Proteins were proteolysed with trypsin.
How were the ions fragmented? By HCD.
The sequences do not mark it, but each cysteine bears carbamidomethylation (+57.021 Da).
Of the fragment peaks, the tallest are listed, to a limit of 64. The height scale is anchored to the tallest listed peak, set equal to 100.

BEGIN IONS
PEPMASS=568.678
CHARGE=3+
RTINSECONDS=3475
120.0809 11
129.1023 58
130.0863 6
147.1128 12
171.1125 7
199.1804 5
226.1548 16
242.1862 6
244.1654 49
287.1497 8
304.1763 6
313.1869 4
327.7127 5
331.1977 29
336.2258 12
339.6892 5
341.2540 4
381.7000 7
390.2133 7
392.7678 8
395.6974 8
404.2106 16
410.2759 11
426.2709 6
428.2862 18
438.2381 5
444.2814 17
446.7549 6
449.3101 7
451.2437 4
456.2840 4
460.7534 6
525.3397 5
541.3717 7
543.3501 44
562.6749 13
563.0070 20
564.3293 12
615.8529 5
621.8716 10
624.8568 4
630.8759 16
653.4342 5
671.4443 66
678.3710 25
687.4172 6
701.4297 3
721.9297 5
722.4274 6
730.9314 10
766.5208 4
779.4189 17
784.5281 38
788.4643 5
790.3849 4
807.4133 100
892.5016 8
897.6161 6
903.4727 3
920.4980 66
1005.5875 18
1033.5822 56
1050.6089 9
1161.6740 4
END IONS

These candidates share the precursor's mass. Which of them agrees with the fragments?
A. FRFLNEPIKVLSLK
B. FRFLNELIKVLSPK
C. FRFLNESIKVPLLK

FRFLNELIKVLSPK, candidate B. Count the b and y ions that match: 10 for A, 25 for B and 10 for C.

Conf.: 99%
Fragment ions: 147.1128 [y1]; 244.1654 [y2]; 331.1977 [y3]; 444.2814 [y4]; 543.3501 [y5]; 671.4443 [y6]; 336.2258 [y6^2]; 784.5281 [y7]; 392.7678 [y7^2]; 897.6161 [y8]; 449.3101 [y8^2]; 304.1763 [b2]; 451.2437 [b3]; 564.3293 [b4]; 678.3710 [b5]; 339.6892 [b5^2]; 807.4133 [b6]; 404.2106 [b6^2]; 920.4980 [b7]; 460.7534 [b7^2]; 1033.5822 [b8]; 1161.6740 [b9]; 630.8759 [b10^2]; 687.4172 [b11^2]; 730.9314 [b12^2]; 129.1023 [y1-H2O]; 130.0863 [y1-NH3]; 226.1548 [y2-H2O]; 313.1869 [y3-H2O]; 426.2709 [y4-H2O]; 525.3397 [y5-H2O]; 653.4342 [y6-H2O]; 327.7127 [y6-NH3^2]; 766.5208 [y7-H2O]; 287.1497 [b2-NH3]; 790.3849 [b6-NH3]; 395.6974 [b6-NH3^2]; 903.4727 [b7-NH3]; 621.8716 [b10-H2O^2]; 721.9297 [b12-H2O^2]; 722.4274 [b12-NH3^2]; 779.4189 [a6]; 892.5016 [a7]; 1005.5875 [a8]; 562.6749 [precursor-H2O^3]; 563.0070 [precursor-NH3^3]; 242.1862 [IK internal]; 341.2540 [IKV internal]; 428.2862 [KVLS internal]; 120.0809 [F immonium]